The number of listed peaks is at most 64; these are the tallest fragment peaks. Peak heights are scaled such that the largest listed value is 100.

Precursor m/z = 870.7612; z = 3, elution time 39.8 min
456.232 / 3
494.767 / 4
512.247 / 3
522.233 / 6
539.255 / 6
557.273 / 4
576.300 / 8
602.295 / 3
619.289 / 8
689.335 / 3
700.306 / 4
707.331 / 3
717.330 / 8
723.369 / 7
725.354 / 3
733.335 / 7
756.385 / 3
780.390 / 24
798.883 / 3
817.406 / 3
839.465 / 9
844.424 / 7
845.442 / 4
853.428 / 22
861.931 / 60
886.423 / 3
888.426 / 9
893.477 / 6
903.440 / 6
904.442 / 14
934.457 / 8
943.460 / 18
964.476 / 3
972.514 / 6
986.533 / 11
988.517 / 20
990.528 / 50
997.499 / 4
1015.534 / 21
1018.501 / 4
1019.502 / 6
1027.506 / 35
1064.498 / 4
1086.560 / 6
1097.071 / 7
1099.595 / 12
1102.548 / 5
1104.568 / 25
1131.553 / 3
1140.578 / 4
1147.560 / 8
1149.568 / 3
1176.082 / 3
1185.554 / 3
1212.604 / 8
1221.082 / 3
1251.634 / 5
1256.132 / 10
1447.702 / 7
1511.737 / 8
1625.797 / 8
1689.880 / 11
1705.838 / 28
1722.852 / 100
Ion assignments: 576.300 -> y5 | 723.369 -> y6 | 780.390 -> y7 | 893.477 -> y8 | 990.528 -> y9 | 1104.568 -> y10 | 1251.634 -> y11 | 756.385 -> y13²⁺ | 1625.797 -> y15 | 1722.852 -> y16 | 861.931 -> y16²⁺ | 943.460 -> y17²⁺ | 1027.506 -> y19²⁺ | 557.273 -> b7 | 725.354 -> b9 | 888.426 -> b10 | 972.514 -> y9-H2O | 1086.560 -> y10-H2O | 1705.838 -> y16-NH3 | 934.457 -> y17-H2O²⁺ | 1018.501 -> y19-H2O²⁺ | 1147.560 -> y22-H2O²⁺ | 539.255 -> b7-H2O | 522.233 -> int. P[Oxidation]FFN | 619.289 -> int. P[Oxidation]FFNP
Peptide: GLAGSGNPAYPGGP[Oxidation]FFNPLGFGKDEK (0.35)
Measured neutral mass: 2609.262 Da

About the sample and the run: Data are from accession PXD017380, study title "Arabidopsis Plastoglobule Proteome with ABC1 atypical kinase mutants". The biological source of the sample is Arabidopsis thaliana. Conditions of this sample: strain: Col-0; time: 2.5 weeks growth; medium: soil, 16 hour photoperiod. The digestion used trypsin. Instrument used: Q Exactive.